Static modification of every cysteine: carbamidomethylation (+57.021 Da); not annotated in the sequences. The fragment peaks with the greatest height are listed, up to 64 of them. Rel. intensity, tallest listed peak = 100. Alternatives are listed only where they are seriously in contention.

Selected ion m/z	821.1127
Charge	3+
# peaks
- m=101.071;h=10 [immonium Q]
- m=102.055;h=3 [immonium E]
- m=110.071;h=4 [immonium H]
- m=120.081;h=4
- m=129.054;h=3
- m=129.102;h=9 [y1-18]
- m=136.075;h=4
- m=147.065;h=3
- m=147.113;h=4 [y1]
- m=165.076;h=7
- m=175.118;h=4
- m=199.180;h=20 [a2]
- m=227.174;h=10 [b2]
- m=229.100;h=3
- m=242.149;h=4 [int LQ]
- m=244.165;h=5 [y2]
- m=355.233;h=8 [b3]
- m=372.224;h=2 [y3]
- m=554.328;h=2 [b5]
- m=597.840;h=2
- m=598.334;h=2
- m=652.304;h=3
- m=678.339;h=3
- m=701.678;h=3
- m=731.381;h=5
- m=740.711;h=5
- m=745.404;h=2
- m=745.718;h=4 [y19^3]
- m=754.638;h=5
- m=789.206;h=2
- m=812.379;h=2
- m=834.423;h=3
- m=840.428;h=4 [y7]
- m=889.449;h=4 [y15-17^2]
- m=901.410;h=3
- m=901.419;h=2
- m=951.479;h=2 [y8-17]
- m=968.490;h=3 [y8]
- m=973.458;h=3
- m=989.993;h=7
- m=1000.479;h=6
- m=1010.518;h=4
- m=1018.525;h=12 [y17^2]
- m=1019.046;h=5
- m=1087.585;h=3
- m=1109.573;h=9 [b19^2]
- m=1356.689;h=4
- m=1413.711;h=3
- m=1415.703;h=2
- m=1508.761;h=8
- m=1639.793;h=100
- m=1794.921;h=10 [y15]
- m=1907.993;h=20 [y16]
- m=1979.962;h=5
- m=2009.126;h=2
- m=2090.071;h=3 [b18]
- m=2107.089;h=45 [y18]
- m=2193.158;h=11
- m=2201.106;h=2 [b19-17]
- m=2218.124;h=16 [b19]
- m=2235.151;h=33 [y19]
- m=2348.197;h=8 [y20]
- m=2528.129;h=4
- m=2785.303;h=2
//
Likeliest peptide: LLQAQLQAQKEELQSLMHQPK
P(correct): 0.99
Could also be: none
Chemical formula: C107H181N31O33S; Calculated mass: 2460.3159 Da; Mass error: +0.2 ppm; Share of listed intensity explained: 52%; Bond coverage: 11 of 20; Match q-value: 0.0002; Protein's organism: Homo sapiens; Neutral mass: 2460.316 Da

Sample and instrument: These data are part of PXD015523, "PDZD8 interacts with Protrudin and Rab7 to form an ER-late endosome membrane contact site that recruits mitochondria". The analysed material came from Homo sapiens. DSP-crosslinked HCT116 lysates; antibody pull-down on protein G magnetic beads, on-column trypsin digestion, C18 StageTips; 50 cm PepMap column, 140 min gradient, Q Exactive Plus, data-dependent top-10 HCD; MaxQuant/Andromeda peak lists. Conditions of this sample: strain: HCT116; material: cells; treatment: DSP crosslinking; extract: immunoprecipitation, on-bead tryptic digest. enzyme=trypsin. Data were collected on Q Exactive Plus. These are deconvoluted peaks, so an ion of higher charge, the precursor included, can appear at its 1+ m/z.